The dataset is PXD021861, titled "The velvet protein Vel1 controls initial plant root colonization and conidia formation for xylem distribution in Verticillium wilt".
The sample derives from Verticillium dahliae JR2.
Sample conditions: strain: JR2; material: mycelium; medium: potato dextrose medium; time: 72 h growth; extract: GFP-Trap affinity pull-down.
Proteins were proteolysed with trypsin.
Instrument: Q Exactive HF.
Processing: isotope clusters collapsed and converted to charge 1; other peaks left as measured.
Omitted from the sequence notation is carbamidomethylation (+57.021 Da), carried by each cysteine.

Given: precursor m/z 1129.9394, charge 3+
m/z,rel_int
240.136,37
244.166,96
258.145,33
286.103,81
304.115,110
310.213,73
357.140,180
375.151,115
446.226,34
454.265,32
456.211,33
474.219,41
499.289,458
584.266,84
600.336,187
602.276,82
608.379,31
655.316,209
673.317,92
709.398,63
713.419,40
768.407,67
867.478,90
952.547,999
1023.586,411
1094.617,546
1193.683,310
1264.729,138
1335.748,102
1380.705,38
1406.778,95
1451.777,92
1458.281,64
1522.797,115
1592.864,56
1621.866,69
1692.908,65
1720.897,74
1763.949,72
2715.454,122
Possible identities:
* TDSAVGAAPVLVTEEVKQDAAAAVAAPAAITPSAPK | 99%
PTMs: none | Monoisotopic mass: 3386.7933 Da | Matched intensity: 78% | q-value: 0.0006 | Observed mass: 3386.796 Da
Annotated peaks: 952.547 [y10], 1094.617 [y12], 499.289 [y5], 1023.586 [y11], 1193.683 [y13], 600.336 [y6], 357.140 [b4-H2O], 1264.729 [y14], 375.151 [b4], 304.115 [b3], 1335.748 [y15], 244.166 [y2], 673.317 [b8], 584.266 [b7-H2O], 602.276 [b7], 286.103 [b3-H2O], 310.213 [internal-PVL], 1592.864 [y18], 474.219 [b5], 713.419 [y7], 240.136 [internal-AAP], 446.226 [a5], 258.145 [internal-SAV], 456.211 [b5-H2O], 454.265 [internal-PAAIT]